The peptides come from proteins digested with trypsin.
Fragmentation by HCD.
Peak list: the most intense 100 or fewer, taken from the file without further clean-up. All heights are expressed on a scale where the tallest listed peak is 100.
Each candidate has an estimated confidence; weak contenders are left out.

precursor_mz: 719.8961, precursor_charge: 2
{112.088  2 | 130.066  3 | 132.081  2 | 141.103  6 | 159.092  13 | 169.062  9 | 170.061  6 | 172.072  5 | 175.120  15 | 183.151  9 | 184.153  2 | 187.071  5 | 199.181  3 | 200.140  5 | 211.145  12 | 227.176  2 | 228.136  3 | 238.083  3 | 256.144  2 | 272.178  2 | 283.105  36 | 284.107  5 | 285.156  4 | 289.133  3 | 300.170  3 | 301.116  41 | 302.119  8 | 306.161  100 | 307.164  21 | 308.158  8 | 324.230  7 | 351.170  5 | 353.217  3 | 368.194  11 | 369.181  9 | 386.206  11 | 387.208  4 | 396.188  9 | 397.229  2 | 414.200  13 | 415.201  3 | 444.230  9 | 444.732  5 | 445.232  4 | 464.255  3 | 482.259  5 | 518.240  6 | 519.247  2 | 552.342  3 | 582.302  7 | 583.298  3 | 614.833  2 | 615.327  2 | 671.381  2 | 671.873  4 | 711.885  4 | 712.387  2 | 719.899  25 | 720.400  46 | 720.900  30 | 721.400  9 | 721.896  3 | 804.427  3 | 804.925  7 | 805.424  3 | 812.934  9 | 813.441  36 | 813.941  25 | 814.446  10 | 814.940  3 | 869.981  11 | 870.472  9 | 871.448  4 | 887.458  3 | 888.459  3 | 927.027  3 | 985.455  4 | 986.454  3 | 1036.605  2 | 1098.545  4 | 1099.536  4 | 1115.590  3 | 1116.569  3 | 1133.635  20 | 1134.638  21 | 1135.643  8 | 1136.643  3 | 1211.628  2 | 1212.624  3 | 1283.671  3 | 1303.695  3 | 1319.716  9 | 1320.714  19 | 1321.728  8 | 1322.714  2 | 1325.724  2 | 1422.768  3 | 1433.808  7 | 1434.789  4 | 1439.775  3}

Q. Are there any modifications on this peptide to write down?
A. No, none.

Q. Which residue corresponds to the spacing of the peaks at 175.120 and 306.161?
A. Difference 131.041, in line with methionine (M) (residue mass 131.040).

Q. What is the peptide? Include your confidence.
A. PLLLDNVRPDMR (near certain, 99%)

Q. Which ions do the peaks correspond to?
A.
mz,ion
112.088,R-NH3 immonium
175.120,y1
183.151,a2
184.153,a2 isotope
211.145,b2
289.133,y2-NH3
306.161,y2
307.164,y2 isotope
324.230,b3
444.230,y7 2+
444.732,y7 2+ isotope
445.232,y7 2+ 2nd isotope
518.240,y4
519.247,y4 isotope
552.342,b5
614.833,y10 2+
671.381,y11 2+
719.899,precursor 2+
887.458,y7
888.459,y7 isotope
985.455,y8-NH3
986.454,y8-NH3 isotope
1098.545,y9-NH3
1133.635,b10
1134.638,b10 isotope
1135.643,b10 2nd isotope
1136.643,b10 3rd isotope
1211.628,y10-NH3
1212.624,y10-NH3 isotope

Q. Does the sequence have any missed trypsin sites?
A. No site was missed.

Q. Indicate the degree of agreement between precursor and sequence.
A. Calculation gives m/z 719.8954, hence an error of +1.0 ppm.

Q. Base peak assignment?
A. For m/z 306.161, the assignment is y2: the last 2 residues (MR), charge 1+.